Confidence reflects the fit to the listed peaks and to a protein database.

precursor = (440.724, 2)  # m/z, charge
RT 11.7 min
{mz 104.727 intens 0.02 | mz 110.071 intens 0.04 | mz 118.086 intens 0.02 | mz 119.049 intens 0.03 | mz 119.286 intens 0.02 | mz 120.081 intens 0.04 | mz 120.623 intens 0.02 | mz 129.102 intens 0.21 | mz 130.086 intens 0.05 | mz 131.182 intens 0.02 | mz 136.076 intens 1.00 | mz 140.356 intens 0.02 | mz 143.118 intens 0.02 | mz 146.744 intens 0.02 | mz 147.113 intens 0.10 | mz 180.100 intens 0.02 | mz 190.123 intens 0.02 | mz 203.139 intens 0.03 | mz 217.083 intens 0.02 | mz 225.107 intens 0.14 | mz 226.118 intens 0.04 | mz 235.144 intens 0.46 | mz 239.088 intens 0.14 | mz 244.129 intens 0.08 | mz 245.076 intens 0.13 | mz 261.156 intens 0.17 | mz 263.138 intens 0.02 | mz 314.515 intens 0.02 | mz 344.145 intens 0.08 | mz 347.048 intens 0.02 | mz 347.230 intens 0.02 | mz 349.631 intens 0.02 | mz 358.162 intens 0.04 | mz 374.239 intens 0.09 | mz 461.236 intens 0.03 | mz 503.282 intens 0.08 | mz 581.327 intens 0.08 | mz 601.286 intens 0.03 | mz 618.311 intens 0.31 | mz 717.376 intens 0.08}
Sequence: YVDELNK
How sure: 99%
PTMs: none; Molecular formula: C39H61N9O14; Calculated monoisotopic mass: 879.4338 Da; Backbone bonds with an ion: 6 of 6; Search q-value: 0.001; Protein match: Multidrug efflux pump (CD630_24070, Q181Y9); Organism: Clostridioides difficile; Precursor neutral mass: 879.433 Da; Order taken from the database: none
Labelled peaks: 136.076 -> immonium Y, 235.144 -> a2, 618.311 -> y5, 129.102 -> y1-H2O, 261.156 -> y2, 245.076 -> int. DE, 147.113 -> y1, 374.239 -> y3, 717.376 -> y6, 503.282 -> y4, 344.145 -> int. VDE, 244.129 -> y2-NH3, 130.086 -> y1-NH3, 358.162 -> int. DEL, 601.286 -> y5-NH3, 263.138 -> b2, 217.083 -> int. DE-CO

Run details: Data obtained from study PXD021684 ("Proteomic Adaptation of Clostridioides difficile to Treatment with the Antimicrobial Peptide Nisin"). The material is from Clostridioides difficile 630. Sample conditions: strain: 630Δerm; genotype: wild type; material: cells; medium: brain heart infusion; treatment: none (control, before nisin); time: 0 min; extract: membrane fraction; method: Q Exactive, top10 DDA. Protease: trypsin. Dissociation method: HCD.